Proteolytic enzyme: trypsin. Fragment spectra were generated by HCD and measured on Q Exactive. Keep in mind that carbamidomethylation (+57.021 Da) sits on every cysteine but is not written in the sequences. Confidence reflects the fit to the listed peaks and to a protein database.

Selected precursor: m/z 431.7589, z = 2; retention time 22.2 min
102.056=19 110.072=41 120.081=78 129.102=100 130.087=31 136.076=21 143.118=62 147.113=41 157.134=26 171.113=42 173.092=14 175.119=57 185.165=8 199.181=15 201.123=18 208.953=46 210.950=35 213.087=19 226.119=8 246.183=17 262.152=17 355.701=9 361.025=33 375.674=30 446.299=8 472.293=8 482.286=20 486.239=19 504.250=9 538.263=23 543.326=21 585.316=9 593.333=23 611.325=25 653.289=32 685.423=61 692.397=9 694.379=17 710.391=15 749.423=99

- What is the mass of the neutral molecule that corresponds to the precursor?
  The m/z less the proton mass (1.00728), all multiplied by 2, is 861.503 Da.

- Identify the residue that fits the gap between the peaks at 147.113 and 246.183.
  The residue mass of valine (V) is 99.068, which matches the gap of 99.070.

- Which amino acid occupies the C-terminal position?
  Lysine, i.e. K.

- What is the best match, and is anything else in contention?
  IGVM[+15.9949]SLVK
Conf.: confident, 99%

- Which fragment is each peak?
  129.102 -> y1-H2O, 749.423 -> y7, 143.118 -> a2, 685.423 -> y7-CH4SO, 171.113 -> b2, 147.113 -> y1, 130.087 -> y1-NH3, 593.333 -> y5, 486.239 -> b5-H2O, 246.183 -> y2, 504.250 -> b5, 692.397 -> y6, 446.299 -> y4

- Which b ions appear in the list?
  b2 and b5.